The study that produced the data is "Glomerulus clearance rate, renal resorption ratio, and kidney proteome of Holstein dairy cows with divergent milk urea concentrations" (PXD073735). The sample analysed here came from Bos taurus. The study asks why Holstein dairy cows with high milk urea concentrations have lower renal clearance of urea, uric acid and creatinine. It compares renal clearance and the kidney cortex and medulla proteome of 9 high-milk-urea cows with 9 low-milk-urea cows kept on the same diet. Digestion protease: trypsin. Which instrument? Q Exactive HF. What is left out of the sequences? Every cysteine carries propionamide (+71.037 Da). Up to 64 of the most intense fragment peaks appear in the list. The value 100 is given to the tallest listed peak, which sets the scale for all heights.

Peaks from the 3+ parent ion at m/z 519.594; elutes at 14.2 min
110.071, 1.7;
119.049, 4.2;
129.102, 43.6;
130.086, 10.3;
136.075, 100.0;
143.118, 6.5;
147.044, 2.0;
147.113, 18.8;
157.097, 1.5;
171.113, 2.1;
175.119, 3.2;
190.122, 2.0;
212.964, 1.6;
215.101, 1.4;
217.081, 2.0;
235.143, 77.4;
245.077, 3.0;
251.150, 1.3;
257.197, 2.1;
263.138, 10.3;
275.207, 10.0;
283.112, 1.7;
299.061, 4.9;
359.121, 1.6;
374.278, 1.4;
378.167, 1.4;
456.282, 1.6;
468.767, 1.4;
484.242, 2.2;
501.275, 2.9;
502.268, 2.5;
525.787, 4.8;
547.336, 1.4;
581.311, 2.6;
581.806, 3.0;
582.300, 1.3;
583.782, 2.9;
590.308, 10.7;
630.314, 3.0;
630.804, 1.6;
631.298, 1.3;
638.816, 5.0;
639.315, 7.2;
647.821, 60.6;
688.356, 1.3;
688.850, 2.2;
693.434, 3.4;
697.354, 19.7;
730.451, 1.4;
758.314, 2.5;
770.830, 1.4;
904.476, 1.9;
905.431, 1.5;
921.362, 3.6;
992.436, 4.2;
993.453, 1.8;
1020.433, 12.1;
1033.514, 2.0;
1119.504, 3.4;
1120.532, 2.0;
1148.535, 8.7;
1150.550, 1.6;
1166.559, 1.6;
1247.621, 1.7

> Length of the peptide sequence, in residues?
Length: 12 residues.

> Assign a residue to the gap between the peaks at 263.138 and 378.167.
The gap amounts to 115.029; the matching residue is aspartate (D) at residue mass 115.027.

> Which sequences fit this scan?
- YVDENQDRYVKK - near certain

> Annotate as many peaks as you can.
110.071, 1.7 [unknown];
119.049, 4.2 [unknown];
129.102, 43.6 [y1-H2O];
130.086, 10.3 [y1-NH3];
136.075, 100.0 [Y immonium];
143.118, 6.5 [unknown];
147.044, 2.0 [unknown];
147.113, 18.8 [y1];
157.097, 1.5 [unknown];
171.113, 2.1 [unknown];
175.119, 3.2 [unknown];
190.122, 2.0 [unknown];
212.964, 1.6 [unknown];
215.101, 1.4 [int(VD)];
217.081, 2.0 [int(DE-CO)];
235.143, 77.4 [a2];
245.077, 3.0 [int(DE)];
251.150, 1.3 [unknown];
257.197, 2.1 [y2-H2O];
263.138, 10.3 [b2];
275.207, 10.0 [y2];
283.112, 1.7 [unknown];
299.061, 4.9 [unknown];
359.121, 1.6 [int(DEN)];
374.278, 1.4 [y3];
378.167, 1.4 [b3];
456.282, 1.6 [unknown];
468.767, 1.4 [y7^2+];
484.242, 2.2 [unknown];
501.275, 2.9 [unknown];
502.268, 2.5 [unknown];
525.787, 4.8 [y8^2+];
547.336, 1.4 [int(RYVK)];
581.311, 2.6 [unknown];
581.806, 3.0 [unknown];
582.300, 1.3 [unknown];
583.782, 2.9 [unknown];
590.308, 10.7 [y9^2+];
630.314, 3.0 [unknown];
630.804, 1.6 [unknown];
631.298, 1.3 [unknown];
638.816, 5.0 [y10-H2O^2+];
639.315, 7.2 [y10-NH3^2+];
647.821, 60.6 [y10^2+];
688.356, 1.3 [y11-H2O^2+];
688.850, 2.2 [y11-NH3^2+];
693.434, 3.4 [y5];
697.354, 19.7 [y11^2+];
730.451, 1.4 [unknown];
758.314, 2.5 [unknown];
770.830, 1.4 [unknown];
904.476, 1.9 [unknown];
905.431, 1.5 [unknown];
921.362, 3.6 [unknown];
992.436, 4.2 [a8];
993.453, 1.8 [unknown];
1020.433, 12.1 [b8];
1033.514, 2.0 [unknown];
1119.504, 3.4 [unknown];
1120.532, 2.0 [unknown];
1148.535, 8.7 [unknown];
1150.550, 1.6 [unknown];
1166.559, 1.6 [unknown];
1247.621, 1.7 [unknown]

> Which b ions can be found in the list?
b2, b3 and b8.

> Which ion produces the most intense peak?
The ion Y immonium gives the peak at m/z 136.075; it corresponds to the immonium ion of tyrosine.

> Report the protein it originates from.
Cytosolic non-specific dipeptidase (CNDP2, Q3ZC84), residues 10 to 21.

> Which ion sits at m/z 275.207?
The ion observed at m/z 275.207 is y2. It represents the last 2 residues (KK), charge 1+.